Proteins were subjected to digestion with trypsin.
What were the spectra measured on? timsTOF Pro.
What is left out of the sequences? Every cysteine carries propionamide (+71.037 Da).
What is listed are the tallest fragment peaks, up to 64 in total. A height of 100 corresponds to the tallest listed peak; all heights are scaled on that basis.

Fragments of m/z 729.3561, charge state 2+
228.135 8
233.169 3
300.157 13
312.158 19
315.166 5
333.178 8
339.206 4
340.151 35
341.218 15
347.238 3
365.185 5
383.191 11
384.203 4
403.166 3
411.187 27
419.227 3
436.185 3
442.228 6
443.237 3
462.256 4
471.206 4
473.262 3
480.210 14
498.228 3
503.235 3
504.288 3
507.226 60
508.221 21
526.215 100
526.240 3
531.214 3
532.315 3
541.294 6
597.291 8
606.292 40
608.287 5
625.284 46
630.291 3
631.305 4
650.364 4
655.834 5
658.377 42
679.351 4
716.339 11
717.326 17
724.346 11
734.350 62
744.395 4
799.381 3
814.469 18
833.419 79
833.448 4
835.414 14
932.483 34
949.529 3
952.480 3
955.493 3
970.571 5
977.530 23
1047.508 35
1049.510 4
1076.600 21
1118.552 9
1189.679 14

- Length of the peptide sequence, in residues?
  13 residues.

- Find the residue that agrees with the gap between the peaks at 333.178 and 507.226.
  The observed gap, 174.048, agrees with the residue mass of cysteine (C) with propionamide, 174.046.

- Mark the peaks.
  333.178 (y3 +EGK), 507.226 (y4 +C), 606.292 (y5 +V), 734.350 (y6 +Q), 833.419 (y7 +V), 932.483 (y8 +V), 1047.508 (y9 +D), 1118.552 (y10 +A), 340.151 (b3 +[Gln->pyro-Glu]-QDL), 411.187 (b4 +A), 526.215 (b5 +D), 625.284 (b6 +V), 724.346 (b7 +V), 315.166 (y3-H2O), 716.339 (y6-H2O), 717.326 (y6-NH3), 312.158 (a3), 383.191 (a4), 597.291 (a6), 228.135 (int. VQ), 300.157 (int. DLA), 403.166 (int. VCE), 442.228 (int. DVVQ)

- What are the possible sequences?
  [Gln->pyro-Glu]-QDLADVVQVCEGK
Assignment confidence: 0.99

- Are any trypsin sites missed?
  None.